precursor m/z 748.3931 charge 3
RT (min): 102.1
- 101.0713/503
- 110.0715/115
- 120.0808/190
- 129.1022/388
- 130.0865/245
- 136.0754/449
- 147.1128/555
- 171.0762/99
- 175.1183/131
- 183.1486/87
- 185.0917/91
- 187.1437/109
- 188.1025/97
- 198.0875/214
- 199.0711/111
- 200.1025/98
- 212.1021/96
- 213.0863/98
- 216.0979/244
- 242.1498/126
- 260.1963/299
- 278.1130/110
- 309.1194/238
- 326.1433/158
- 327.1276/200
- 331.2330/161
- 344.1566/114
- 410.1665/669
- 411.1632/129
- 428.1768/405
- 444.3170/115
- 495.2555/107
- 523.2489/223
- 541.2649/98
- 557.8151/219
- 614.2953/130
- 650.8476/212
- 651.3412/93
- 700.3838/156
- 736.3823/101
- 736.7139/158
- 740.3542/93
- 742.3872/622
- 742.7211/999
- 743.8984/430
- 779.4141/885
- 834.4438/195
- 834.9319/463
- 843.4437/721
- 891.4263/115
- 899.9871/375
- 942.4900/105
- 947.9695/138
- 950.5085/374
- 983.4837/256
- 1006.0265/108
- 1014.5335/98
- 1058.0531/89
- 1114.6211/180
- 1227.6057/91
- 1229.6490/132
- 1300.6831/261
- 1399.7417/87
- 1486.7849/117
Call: QSQTLQASVADAEQRGELALK, 0.99
PTMs: none; Calculated mass: 2242.1553 Da; Error: +0.9 ppm; Matched intensity: 75%; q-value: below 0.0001; Protein: Keratin, type II cytoskeletal 4 (Krt4, P07744); Protein's organism: Mus musculus; Precursor neutral mass: 2242.157 Da; Residues whose order the peaks leave open: A12-E17
Annotated peaks: 101.0713 = a1, 129.1022 = y1-18, 130.0865 = y1-17, 147.1128 = y1, 188.1025 = a2, 198.0875 = b2-18, 199.0711 = b2-17, 200.1025 = internal-QA, 216.0979 = b2, 242.1498 = internal-LQ, 260.1963 = y2, 326.1433 = b3-18, 327.1276 = b3-17, 331.2330 = y3, 344.1566 = b3, 428.1768 = b4-17, 444.3170 = y4, 541.2649 = b5-17, 557.8151 = y10(2+), 650.8476 = y12(2+), 700.3838 = y13(2+), 740.3542 = b7-17, 742.3872 = prec-18(3+), 742.7211 = prec-17(3+), 743.8984 = y14(2+), 779.4141 = y15(2+), 834.4438 = y16-18(2+), 834.9319 = y16-17(2+), 843.4437 = y16(2+), 891.4263 = b17-18(2+), 899.9871 = y17(2+), 947.9695 = b18-18(2+), 950.5085 = y18(2+), 983.4837 = b19-18(2+), 1006.0265 = y19-17(2+), 1058.0531 = y20(2+), 1114.6211 = y10, 1229.6490 = y11, 1300.6831 = y12, 1399.7417 = y13, 1486.7849 = y14

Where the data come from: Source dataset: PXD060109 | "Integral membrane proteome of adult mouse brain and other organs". Organism: Mus musculus. The sample: genotype: wild type; material: bladder; extract: integral membrane fraction (carbonate-extracted); time: adult. Cleaved with trypsin.